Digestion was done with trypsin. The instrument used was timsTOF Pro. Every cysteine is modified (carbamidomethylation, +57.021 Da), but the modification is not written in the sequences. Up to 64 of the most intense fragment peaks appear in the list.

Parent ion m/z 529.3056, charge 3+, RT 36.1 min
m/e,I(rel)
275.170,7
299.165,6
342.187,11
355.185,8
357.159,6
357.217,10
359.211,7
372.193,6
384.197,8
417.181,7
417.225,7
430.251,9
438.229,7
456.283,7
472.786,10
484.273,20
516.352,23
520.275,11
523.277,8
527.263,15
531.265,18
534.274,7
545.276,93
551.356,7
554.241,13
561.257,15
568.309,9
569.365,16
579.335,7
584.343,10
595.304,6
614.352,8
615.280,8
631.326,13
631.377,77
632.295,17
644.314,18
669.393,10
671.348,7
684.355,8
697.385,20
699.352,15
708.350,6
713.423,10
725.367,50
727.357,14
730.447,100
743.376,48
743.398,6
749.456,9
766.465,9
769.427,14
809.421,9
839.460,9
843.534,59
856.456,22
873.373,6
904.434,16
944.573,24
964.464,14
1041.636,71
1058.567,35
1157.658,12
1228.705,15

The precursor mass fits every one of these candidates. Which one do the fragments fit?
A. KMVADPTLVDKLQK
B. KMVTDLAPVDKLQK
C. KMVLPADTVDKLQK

A - KMVADPTLVDKLQK. How many b and y ions does each candidate match? 15 for A, 7 for B and 7 for C.

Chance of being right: 0.99
Annotated peaks:
275.17: y2
342.19: b3-NH3
357.22: y6-NH3 2+
359.21: b3
372.19: b7 2+
417.18: int. MVAD
430.25: b4
456.28: int. LVDK
472.79: y8 2+
516.35: y4
527.26: b5-H2O
545.28: b5
614.35: y11 2+
631.38: y5
713.42: y6-NH3
725.37: b7-H2O
730.45: y6
743.38: b7
843.53: y7
856.46: b8
944.57: y8
1041.64: y9